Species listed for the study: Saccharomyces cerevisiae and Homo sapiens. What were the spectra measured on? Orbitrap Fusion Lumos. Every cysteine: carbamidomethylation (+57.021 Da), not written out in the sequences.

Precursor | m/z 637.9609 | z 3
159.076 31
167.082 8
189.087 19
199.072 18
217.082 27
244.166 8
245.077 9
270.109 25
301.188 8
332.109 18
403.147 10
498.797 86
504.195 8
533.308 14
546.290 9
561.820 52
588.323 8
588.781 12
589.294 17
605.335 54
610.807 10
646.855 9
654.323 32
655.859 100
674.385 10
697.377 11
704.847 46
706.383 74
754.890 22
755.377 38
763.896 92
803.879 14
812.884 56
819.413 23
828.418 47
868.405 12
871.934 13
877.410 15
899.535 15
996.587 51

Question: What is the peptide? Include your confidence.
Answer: ASEDTTSGS[+79.9663]PPKKSSAGPK, probability 99%

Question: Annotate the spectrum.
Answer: b2 = 159.076, internal-TS = 189.087, internal-SE-H2O = 199.072, internal-SE = 217.082, y2 = 244.166, internal-ED = 245.077, b3-H2O = 270.109, y3 = 301.188, internal-SED = 332.109, b4 = 403.147, y10++ = 498.797, b5 = 504.195, y11-H3PO4++ = 533.308, y6 = 546.290, y12-H3PO4++ = 561.820, y13-H3PO4++ = 605.335, y12++ = 610.807, y13++ = 654.323, y14-H3PO4++ = 655.859, y7 = 674.385, y14++ = 704.847, y15-H3PO4++ = 706.383, y15++ = 755.377, y16-H3PO4++ = 763.896, y16-H2O++ = 803.879, y16++ = 812.884, y17-H3PO4++ = 828.418, y17-H2O++ = 868.405, y18-H3PO4++ = 871.934, y17++ = 877.410, y9 = 899.535, y10 = 996.587